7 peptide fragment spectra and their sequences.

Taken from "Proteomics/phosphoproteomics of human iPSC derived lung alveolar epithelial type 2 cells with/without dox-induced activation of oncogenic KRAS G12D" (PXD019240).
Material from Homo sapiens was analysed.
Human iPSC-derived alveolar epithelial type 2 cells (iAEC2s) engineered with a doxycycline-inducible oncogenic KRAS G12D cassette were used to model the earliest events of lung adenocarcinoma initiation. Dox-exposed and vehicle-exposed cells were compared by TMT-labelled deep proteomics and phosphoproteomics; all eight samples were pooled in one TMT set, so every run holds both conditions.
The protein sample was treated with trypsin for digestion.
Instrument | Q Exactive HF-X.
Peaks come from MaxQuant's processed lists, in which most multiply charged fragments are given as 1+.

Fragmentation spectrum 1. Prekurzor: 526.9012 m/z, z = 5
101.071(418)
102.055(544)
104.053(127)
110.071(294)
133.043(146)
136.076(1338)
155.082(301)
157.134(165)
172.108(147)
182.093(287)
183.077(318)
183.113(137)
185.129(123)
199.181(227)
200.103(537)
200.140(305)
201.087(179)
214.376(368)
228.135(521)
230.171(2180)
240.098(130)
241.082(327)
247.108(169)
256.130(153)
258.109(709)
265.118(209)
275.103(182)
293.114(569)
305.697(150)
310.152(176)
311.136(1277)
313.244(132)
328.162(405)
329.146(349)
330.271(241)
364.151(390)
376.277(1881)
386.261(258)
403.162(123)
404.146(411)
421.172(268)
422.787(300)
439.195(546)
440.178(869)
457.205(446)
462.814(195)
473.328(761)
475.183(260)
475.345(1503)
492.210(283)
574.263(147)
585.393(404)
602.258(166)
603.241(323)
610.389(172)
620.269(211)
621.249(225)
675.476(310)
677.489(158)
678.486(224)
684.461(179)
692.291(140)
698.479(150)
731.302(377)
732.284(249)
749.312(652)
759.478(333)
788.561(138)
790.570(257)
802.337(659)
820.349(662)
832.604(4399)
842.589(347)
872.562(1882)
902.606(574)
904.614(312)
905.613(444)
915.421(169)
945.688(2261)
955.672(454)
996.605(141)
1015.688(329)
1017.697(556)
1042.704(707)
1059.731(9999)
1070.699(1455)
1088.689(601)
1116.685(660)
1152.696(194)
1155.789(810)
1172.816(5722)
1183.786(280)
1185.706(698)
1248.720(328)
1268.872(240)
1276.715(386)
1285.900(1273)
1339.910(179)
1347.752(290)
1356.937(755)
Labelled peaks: y1 +K[+229.1629] 376.28 | y2 +P 473.33 | y3 +H 610.39 | y3²⁺ 305.70 | y7 996.61 | y9 +GV 1152.70 | b3 +[+229.1629]-DGK[+229.1629] 759.48 | b4 +L 872.56 | b6 +PF 1116.69 | b7 +C[+57.0215] 1276.72 | b8 +A 1347.75 | a6 1088.69 | a7 1248.72 | imm(M) 104.05 | imm(H) 110.07 | imm(C(cam)) 133.04 | tag ion 230.17
Possible sequences:
1. [+229.1629]-DGK[+229.1629]LPFC[+57.0215]AMGVSSVIHPK[+229.1629]	90%
Precursor neutral mass: 2629.470 Da

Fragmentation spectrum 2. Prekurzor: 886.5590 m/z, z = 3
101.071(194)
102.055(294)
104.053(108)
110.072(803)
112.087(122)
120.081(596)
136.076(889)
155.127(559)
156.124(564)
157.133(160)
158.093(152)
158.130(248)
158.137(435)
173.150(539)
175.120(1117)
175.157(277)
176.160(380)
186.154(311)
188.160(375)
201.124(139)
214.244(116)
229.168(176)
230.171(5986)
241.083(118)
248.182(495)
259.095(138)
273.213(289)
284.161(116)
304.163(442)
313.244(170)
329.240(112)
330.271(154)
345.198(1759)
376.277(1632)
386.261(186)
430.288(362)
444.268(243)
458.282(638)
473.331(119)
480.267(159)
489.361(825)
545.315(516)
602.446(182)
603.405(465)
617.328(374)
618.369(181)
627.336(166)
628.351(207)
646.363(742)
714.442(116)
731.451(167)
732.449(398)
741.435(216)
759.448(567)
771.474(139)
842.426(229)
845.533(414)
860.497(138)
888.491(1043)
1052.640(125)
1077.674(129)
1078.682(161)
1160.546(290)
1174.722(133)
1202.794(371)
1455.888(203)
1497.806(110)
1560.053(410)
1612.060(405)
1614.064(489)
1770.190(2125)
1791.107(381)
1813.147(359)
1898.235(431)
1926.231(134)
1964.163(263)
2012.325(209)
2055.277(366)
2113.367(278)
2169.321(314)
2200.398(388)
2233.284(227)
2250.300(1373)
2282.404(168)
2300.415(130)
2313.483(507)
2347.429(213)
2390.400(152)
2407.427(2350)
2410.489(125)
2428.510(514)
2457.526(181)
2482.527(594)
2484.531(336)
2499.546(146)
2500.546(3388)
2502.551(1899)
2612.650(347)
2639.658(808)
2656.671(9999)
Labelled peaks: y1 +K[+229.1629] 376.28 | y2 +L 489.36 | y3 +N 603.41 | y4 +E 732.45 | y5 +L 845.53 | y6 +K[+229.1629] 1202.79 | y7 +K[+229.1629] 1560.05 | y9 +PL 1770.19 | y11 +IE 2012.33 | y12 +T 2113.37 | y13 +S 2200.40 | y14 +L 2313.48 | b1 +[+229.1629]-D 345.20 | b2 +L 458.28 | b3 +S 545.32 | b4 +T 646.36 | b5 +I 759.45 | b6 +E 888.49 | b9 +PLK[+229.1629] 1455.89 | b10 +K[+229.1629] 1813.15 | b11 +L 1926.23 | b12 +E 2055.28 | b13 +N 2169.32 | b14 +L 2282.40 | y4-H2O 714.44 | b4-H2O 628.35 | b5-H2O 741.44 | a2 430.29 | a4 618.37 | a5 731.45 | a6 860.50 | a11 1898.24 | imm(E) 102.06 | tag ion 230.17
Possible sequences:
1. [+229.1629]-DLSTIEPLK[+229.1629]K[+229.1629]LENLK[+229.1629]	99%
Precursor neutral mass: 2656.655 Da

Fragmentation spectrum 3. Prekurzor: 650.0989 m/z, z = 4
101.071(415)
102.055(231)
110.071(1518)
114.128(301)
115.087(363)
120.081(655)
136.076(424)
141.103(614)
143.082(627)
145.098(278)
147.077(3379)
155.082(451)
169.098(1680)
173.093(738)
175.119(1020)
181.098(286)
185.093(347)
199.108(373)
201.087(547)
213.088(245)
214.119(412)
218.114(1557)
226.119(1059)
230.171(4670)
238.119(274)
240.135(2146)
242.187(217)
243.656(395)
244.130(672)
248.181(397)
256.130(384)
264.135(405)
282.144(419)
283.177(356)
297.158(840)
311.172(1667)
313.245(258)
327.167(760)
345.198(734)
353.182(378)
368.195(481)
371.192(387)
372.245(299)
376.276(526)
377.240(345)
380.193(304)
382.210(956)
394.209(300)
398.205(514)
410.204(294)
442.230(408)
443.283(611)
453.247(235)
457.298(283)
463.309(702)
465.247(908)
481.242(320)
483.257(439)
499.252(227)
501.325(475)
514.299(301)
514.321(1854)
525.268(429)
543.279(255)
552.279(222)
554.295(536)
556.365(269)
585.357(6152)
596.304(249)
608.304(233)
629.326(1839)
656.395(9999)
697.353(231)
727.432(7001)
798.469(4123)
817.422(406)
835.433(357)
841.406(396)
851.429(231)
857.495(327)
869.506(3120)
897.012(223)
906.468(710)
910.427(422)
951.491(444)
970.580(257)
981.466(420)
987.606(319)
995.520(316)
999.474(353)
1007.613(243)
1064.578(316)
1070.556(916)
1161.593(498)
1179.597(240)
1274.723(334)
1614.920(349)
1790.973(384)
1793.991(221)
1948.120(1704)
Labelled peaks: y1 +Q 147.08 | y2 +A 218.11 | b2 +[+229.1629]-AA 372.25 | b3 +A 443.28 | b4 +A 514.32 | b5 +A 585.36 | b6 +A 656.40 | b7 +A 727.43 | b8 +A 798.47 | b9 +A 869.51 | y2-NH3 201.09 | int AA-CO 115.09 | int AP-CO 141.10 | int AA 143.08 | int AT-CO 145.10 | int AT-H2O 155.08 | int AP 169.10 | int AT 173.09 | int PT-H2O 181.10 | int PT 199.11 | int AAA 214.12 | int AAT-H2O 226.12 | int AAP 240.14 | int AAT 244.13 | int AAAP 311.17 | int TAPT 371.19 | int PAAAA 382.21 | int PTTAA 442.23 | int PAAAAT 483.26 | int PTTAAT 543.28 | imm(Q) 101.07 | tag ion 230.17
Possible sequences:
1. [+229.1629]-AAAAAAAAAPAAAATAPTTAATTAATAAQ	90%
Precursor neutral mass: 2596.366 Da

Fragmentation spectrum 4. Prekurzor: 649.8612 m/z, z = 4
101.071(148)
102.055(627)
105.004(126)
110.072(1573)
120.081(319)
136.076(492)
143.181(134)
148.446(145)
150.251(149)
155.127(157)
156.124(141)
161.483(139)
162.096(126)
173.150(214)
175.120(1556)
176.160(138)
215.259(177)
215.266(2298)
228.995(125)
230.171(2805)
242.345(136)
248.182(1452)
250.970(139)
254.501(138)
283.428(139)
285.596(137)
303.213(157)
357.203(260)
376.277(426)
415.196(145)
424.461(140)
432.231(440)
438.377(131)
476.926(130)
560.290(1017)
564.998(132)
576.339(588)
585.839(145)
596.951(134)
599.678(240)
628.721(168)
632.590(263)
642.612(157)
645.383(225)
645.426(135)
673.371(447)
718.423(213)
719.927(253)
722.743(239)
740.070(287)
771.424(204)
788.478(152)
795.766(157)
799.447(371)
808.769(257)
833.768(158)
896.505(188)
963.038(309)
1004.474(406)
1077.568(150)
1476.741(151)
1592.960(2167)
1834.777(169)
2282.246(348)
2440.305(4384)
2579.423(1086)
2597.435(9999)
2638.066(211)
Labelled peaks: y1 +R 175.12 | y7²⁺ 645.43 | y10 +TAM 1592.96 | b2 +[+229.1629]-SD 432.23 | b4 +AG 560.29 | b5 +L 673.37 | b8 +ESD 1004.47 | y10-NH3²⁺ 788.48 | a5 645.38 | imm(E) 102.06 | tag ion 230.17
Possible sequences:
1. [+229.1629]-SDAGLESDTAMK[+229.1629]K[+229.1629]GETLR	90%
Precursor neutral mass: 2595.416 Da

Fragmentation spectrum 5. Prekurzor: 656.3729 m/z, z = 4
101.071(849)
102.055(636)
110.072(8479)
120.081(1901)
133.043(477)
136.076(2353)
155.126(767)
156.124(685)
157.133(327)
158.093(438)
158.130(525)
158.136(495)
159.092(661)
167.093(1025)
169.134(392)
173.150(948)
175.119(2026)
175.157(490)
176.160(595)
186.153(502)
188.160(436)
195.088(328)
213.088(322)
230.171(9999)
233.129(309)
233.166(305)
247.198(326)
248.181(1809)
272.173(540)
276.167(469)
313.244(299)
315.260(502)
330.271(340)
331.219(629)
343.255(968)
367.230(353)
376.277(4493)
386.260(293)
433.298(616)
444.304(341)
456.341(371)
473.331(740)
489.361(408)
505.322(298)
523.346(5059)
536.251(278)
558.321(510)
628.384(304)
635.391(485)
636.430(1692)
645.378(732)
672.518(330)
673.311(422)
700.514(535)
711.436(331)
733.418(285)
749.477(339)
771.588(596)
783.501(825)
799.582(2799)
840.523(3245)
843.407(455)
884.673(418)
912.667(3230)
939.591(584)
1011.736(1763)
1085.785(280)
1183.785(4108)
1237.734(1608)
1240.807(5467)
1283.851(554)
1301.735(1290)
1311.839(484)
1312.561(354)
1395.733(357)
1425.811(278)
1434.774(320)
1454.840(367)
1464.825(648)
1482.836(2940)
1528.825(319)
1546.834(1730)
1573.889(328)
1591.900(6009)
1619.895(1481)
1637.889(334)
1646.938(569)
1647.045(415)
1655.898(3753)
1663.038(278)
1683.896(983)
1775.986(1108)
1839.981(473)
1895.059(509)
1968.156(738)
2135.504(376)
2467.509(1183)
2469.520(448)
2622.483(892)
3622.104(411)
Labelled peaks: y1 +K[+229.1629] 376.28 | y2 +F 523.35 | y3 +I 636.43 | y4 +F 783.50 | y5 +G 840.52 | y6 +V 939.59 | b1 +[+229.1629]-T 331.22 | b2 +I 444.30 | b7 1301.74 | b10 +STG 1546.83 | b11 +H 1683.90 | b13 +VG 1839.98 | b4-CH4SO 628.38 | b7-CH4SO 1237.73 | b9-CH4SO 1425.81 | b10-CH4SO 1482.84 | b10-H2O 1528.83 | b11-CH4SO 1619.90 | b13-CH4SO 1775.99 | a11 1655.90 | precursor 2622.48 | imm(H) 110.07 | imm(F) 120.08 | tag ion 230.17
Possible sequences:
1. [+229.1629]-TITM[+15.9949]HK[+229.1629]DSTGHVGFIFK[+229.1629]	99%
Precursor neutral mass: 2621.462 Da

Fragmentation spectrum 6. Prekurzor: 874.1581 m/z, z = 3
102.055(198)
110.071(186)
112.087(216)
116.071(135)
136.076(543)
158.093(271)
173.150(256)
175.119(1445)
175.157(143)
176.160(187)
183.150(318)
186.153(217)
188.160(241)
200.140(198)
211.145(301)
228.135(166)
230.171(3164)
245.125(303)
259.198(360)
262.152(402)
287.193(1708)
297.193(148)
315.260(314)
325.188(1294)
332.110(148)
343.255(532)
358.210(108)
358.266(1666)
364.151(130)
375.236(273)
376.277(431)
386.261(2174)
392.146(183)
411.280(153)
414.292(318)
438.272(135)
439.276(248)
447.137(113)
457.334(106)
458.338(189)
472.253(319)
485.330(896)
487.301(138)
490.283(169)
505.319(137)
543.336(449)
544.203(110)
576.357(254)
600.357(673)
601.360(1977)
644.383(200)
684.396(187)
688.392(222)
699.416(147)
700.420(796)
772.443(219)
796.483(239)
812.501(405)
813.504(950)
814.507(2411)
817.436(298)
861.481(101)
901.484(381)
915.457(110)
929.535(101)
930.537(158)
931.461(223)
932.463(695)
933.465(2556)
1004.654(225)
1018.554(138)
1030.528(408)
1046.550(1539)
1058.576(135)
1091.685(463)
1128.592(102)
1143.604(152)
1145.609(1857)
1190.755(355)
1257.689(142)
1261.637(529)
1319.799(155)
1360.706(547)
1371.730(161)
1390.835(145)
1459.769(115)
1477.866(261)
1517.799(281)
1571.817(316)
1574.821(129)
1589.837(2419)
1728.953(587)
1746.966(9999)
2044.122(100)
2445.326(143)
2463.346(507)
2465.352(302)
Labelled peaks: y1 +K[+229.1629] 376.28 | y2 +E 505.32 | y3 +A 576.36 | y5 +AK[+229.1629] 1004.65 | y6 +S 1091.69 | y7 +V 1190.76 | y8 +E 1319.80 | y9 +A 1390.84 | y10 +S 1477.87 | b1 +[+229.1629]-L 343.26 | b2 +A 414.29 | b3 +E 543.34 | b4 +T 644.38 | b5 +Q 772.44 | b6 +E 901.48 | b7 +E 1030.53 | b8 +I 1143.60 | b16²⁺ 1058.58 | y1-H2O 358.27 | a1 315.26 | imm(E) 102.06 | tag ion 230.17
Possible sequences:
1. [+229.1629]-LAETQEEISAEVSAK[+229.1629]AEK[+229.1629]	90%
Precursor neutral mass: 2619.452 Da

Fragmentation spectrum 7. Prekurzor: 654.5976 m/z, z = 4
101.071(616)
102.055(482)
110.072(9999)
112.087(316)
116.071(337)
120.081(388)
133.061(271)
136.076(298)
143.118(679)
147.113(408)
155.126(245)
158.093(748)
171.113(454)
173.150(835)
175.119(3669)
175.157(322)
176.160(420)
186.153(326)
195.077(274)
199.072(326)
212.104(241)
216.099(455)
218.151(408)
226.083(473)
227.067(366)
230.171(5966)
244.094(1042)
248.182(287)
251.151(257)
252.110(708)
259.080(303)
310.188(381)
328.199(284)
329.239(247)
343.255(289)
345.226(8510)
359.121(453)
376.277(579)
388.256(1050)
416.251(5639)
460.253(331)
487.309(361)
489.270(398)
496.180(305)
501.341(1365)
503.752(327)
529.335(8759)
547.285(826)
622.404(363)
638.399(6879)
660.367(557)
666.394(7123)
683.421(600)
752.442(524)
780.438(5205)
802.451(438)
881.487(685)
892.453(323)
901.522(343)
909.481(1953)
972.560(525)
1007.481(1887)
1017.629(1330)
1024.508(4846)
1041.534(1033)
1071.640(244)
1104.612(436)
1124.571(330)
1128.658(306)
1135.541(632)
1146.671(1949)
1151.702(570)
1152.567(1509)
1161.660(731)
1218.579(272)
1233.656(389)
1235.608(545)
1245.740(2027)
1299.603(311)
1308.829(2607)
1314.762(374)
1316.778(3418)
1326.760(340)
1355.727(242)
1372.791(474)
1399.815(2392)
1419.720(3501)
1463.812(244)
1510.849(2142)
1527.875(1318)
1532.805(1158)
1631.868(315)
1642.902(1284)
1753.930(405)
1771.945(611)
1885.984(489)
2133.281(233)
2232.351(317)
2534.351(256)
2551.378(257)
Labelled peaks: y1 +R 175.12 | y3 +GI 345.23 | y4 +D 460.25 | y5 +S 547.29 | y6 +L 660.37 | y7 +K[+229.1629] 1017.63 | y8 +E 1146.67 | y9 +V 1245.74 | y10 +A 1316.78 | y11 +M[+15.9949] 1463.81 | b1 +[+229.1629]-W 416.25 | b2 +L 529.34 | b3 +H 666.39 | b4 +N 780.44 | b5 +E 909.48 | b6 +D 1024.51 | b7 +Q 1152.57 | b8 +M[+15.9949] 1299.60 | y1-NH3 158.09 | y3-NH3 328.20 | y8-H2O 1128.66 | y11-CH4SO 1399.82 | y12-CH4SO 1527.88 | y13-CH4SO 1642.90 | y14-CH4SO 1771.95 | y15-CH4SO 1885.98 | b5-NH3 892.45 | b6-NH3 1007.48 | b6-H2O²⁺ 503.75 | b7-NH3 1135.54 | b8-CH4SO 1235.61 | a1 388.26 | a2 501.34 | a3 638.40 | a4 752.44 | a5 881.49 | a7 1124.57 | int AV-CO 143.12 | int AV 171.11 | int NE-CO 216.10 | int NE-H2O 226.08 | int NE 244.09 | int LH 251.15 | int HN 252.11 | int NED 359.12 | int EK[+229.1629] 487.31 | int HNED 496.18 | imm(Q) 101.07 | imm(E) 102.06 | imm(H) 110.07 | imm(R-NH3) 112.09 | tag ion 230.17
Possible sequences:
1. [+229.1629]-WLHNEDQM[+15.9949]AVEK[+229.1629]LSDGIR	99%
Precursor neutral mass: 2614.361 Da